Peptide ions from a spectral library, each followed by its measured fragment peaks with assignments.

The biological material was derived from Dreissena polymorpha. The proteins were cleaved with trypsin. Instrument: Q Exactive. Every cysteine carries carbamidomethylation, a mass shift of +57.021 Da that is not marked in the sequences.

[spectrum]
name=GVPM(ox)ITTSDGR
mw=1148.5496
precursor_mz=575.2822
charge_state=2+
Product m/z,I(rel),ion
84.045,50,
84.081,232,
86.097,1000,imm. L/I
101.071,46,
102.055,30,
110.071,37,
112.087,17,imm. R-17
120.081,40,
127.087,72,
129.102,451,a2
130.086,50,
136.076,98,
147.113,93,
153.102,107,
157.097,27,b2
158.092,28,y1-17
173.129,31,
175.119,142,y1
181.097,79,
185.165,43,
199.180,640,
214.119,44,
216.098,16,
227.175,329,
232.140,231,y2
233.132,29,
237.123,95,
238.122,17,
240.134,28,
244.093,64,
245.095,332,
249.159,45,
260.198,59,
277.154,17,
288.202,16,
338.182,28,
341.224,27,
343.161,17,
358.178,70,int PM(ox)I
409.219,28,
445.240,43,
465.238,156,y9-64(2+)
497.236,309,y9(2+)
523.262,30,
535.246,99,y5
545.328,57,
580.283,214,
636.293,257,y6
656.417,65,
709.324,115,
747.391,30,
749.378,318,y7
806.347,70,
823.368,339,
832.413,106,y8-64
834.333,17,
848.431,45,
860.413,28,
896.417,73,y8
905.407,42,
922.438,639,
929.461,72,
933.402,17,
1035.518,50,
Conf.: secure

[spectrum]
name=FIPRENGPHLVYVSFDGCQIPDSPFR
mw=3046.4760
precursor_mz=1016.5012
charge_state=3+
Product m/z,I(rel),ion
215.139,37,
229.118,43,
233.164,181,a2
242.149,36,int QI
261.158,42,b2
285.187,41,
288.202,129,
380.695,47,
394.694,40,
419.239,62,y3
451.233,52,
459.218,34,
500.768,52,
506.274,610,y4
510.773,387,
515.761,37,b9-18(2+)
524.770,1000,b9(2+)
567.315,319,
581.313,653,b10(2+)
616.842,117,
629.343,317,
630.846,711,b11(2+)
693.316,40,
698.877,48,
701.331,43,y6-17
712.376,327,b12(2+)
718.351,658,y6
760.379,138,
761.906,119,b13(2+)
785.385,140,
788.385,59,
796.417,135,b7-18
806.395,48,
814.421,128,b7
831.425,140,y7
901.467,58,
952.472,45,
1001.529,48,
1011.489,48,
1048.532,160,b9
1109.030,59,b19(2+)
1119.527,53,y9
1144.054,52,
1161.613,52,b10
1176.549,473,y10
1177.538,197,
1236.572,54,
1251.622,54,
1260.656,181,
1291.571,261,y11
1292.594,121,
1376.651,53,
1394.677,53,
1399.614,60,
1423.716,56,
1438.648,205,y12
1525.672,579,y13
1527.650,58,
1624.734,195,y14
1787.813,227,y15
1886.886,50,y16
1887.858,51,
Conf.: secure